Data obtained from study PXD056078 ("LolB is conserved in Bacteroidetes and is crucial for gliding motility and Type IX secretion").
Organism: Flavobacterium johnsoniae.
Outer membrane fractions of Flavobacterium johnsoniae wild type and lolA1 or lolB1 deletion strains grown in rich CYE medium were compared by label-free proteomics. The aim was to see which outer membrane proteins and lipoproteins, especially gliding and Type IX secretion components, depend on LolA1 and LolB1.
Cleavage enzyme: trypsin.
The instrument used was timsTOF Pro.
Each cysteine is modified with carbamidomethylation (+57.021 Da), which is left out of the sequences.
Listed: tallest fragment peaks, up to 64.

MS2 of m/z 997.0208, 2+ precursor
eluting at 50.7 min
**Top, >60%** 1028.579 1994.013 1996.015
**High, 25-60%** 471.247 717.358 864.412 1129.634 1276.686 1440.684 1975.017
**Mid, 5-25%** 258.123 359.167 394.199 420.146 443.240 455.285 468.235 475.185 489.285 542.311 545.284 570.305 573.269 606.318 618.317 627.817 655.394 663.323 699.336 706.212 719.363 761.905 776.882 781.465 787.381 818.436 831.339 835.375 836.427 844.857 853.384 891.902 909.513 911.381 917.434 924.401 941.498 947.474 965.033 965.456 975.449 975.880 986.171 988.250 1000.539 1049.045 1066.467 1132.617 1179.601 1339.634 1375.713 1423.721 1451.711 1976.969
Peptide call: IDEIVM[+15.9949]FTPLTVENISR
Posterior probability: 0.98
Formula: C88H145N21O29S; Error: +1.6 ppm; Explained intensity: 34%; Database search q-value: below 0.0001; From protein: Chaperone protein ClpB (clpB, A5FED1); Location: 761-777; Taxon: Flavobacterium johnsoniae; Observed mass: 1992.027 Da
Identified fragments: {"b_4": 471.25, "y_4": 489.29, "b_5": 570.31, "y_5": 618.32, "b_6-H2O": 699.34, "b_6": 717.36, "y_13^2": 761.91, "y_7": 818.44, "b_7": 864.41, "b_8": 965.46, "y_9": 1028.58, "y_10": 1129.63, "y_11": 1276.69, "b_12": 1375.71, "y_12": 1423.72}